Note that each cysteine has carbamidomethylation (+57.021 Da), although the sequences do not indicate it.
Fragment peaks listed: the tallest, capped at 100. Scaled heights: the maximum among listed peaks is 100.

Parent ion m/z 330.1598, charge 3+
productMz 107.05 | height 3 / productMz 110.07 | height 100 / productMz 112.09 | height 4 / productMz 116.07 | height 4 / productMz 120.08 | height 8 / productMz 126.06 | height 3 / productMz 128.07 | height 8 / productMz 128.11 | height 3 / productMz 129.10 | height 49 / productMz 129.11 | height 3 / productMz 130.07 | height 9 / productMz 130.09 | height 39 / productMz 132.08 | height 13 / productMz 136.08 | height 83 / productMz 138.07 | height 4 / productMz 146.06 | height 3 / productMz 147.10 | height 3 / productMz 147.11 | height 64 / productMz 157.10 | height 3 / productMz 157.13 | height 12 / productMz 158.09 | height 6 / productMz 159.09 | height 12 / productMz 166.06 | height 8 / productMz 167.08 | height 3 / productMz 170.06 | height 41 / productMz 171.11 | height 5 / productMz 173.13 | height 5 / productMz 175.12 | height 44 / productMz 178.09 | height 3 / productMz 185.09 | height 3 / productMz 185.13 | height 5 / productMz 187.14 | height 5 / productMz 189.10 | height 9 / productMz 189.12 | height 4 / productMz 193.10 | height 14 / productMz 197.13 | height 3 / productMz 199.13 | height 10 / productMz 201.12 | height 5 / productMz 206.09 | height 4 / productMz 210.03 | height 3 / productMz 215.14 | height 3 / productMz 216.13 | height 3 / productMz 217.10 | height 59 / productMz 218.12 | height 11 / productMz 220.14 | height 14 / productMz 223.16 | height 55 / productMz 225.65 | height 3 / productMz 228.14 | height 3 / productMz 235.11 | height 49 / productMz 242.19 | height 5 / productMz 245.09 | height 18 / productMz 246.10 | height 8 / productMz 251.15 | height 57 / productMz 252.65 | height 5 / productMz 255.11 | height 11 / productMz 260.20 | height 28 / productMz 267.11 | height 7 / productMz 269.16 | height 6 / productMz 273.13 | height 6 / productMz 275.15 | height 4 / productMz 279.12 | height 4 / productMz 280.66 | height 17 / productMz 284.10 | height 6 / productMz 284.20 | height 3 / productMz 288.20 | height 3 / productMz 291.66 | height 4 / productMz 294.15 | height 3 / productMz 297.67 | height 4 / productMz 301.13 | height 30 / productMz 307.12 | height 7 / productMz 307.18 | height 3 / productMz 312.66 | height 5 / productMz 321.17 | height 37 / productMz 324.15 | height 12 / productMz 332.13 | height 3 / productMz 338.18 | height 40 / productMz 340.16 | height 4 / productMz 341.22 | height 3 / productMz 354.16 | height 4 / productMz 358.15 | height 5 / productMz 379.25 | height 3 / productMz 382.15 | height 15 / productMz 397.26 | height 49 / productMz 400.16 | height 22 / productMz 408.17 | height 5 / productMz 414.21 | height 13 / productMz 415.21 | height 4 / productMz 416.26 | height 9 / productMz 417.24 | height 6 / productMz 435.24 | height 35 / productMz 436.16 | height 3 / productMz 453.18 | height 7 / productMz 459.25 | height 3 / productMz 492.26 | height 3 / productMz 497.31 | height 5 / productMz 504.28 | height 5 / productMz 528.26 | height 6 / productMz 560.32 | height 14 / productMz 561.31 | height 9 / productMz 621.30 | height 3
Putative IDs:
1. WHETPYR | 0.80
Precursor neutral mass: 987.458 Da
What each peak is: H immonium (110.07), R-NH3 immonium (112.09), R immonium (129.11), Y immonium (136.08), y1-NH3 (158.09), W immonium (159.09), y1 (175.12), y3++ (218.12), b2 (324.15), y2 (338.18), y3 (435.24), b3 (453.18)

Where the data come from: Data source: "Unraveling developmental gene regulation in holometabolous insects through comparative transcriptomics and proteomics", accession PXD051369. The sample was sourced from Bombyx mori. Conditions of this sample: material: whole animal; time: egg, freshly laid (white); stage: egg. The peptides come from proteins digested with trypsin. The spectra come from Orbitrap Exploris 480, and fragmentation was by HCD.